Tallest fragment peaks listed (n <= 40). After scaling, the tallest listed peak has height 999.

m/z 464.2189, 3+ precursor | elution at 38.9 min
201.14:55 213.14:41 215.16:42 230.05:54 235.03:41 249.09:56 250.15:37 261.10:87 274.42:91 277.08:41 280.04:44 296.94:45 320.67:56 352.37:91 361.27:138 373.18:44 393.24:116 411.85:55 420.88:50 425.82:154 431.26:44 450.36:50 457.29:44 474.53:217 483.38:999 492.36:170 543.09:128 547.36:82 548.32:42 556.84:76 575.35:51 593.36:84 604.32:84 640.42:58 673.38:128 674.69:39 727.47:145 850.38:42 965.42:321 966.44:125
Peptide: RVHVTQEDFEM
Probability correct: 0.99
Monoisotopic mass: 1389.6347 Da; Bond coverage: 7 of 10; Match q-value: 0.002; Observed mass: 1389.635 Da; Cleavage: one end was not made by the enzyme
Ions assigned: {"261.10": "y2-H2O", "352.37": "b6-H2O^2", "361.27": "b6^2", "393.24": "b3", "425.82": "b7^2", "483.38": "b8^2", "492.36": "b4", "556.84": "b9^2", "575.35": "b5-H2O", "593.36": "b5", "850.38": "b7", "965.42": "b8", "966.44": "b8 13C"}

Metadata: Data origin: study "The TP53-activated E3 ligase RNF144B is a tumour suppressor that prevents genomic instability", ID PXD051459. Species: Mus musculus. Sample details: material: oncogene-expressing (E1A, HRas G12V) mouse embryonic fibroblasts; genotype: Rnf144b knockdown (shRNA); medium: DMEM with 10% FBS. The protease here was trypsin. Fragmentation: HCD; instrument: Orbitrap Eclipse. Fragment masses are of low resolution, good to about 0.5 m/z.